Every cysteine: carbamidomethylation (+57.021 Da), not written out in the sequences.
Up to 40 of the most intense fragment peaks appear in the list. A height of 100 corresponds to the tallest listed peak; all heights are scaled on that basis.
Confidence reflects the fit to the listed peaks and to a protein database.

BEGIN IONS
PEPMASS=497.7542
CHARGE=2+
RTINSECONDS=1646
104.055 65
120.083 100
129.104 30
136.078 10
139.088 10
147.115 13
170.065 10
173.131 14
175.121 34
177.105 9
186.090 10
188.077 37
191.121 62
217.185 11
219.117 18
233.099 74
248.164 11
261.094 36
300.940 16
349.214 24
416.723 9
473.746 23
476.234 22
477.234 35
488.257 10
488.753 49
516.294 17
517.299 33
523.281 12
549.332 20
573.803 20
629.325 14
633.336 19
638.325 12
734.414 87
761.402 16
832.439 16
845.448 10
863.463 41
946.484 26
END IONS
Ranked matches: {"MEGQSLTTK": 0.99}
Modifications: none | Molecular formula: C40H71N11O16S | Theoretical neutral mass: 993.4801 Da | Mass error: +13.8 ppm | Matched intensity: 42% | Bonds covered: 6 of 8 | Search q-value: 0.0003 | Measured neutral mass: 993.494 Da
What each peak is: 104.055 immonium M, 129.104 y1-H2O+, 147.115 y1+, 233.099 a2+, 248.164 y2+, 261.094 b2+, 349.214 y3+, 488.753 precursor-H2O++, 549.332 y5+, 734.414 y7+, 845.448 y8-H2O+, 863.463 y8+

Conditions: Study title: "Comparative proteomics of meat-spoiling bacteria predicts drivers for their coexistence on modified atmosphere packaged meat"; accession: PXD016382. Conditions of this sample: material: bacterial cells; medium: meat simulation medium; time: exponential growth phase. The sample was digested using trypsin. Spectra were recorded on Q Exactive HF-X using HCD fragmentation.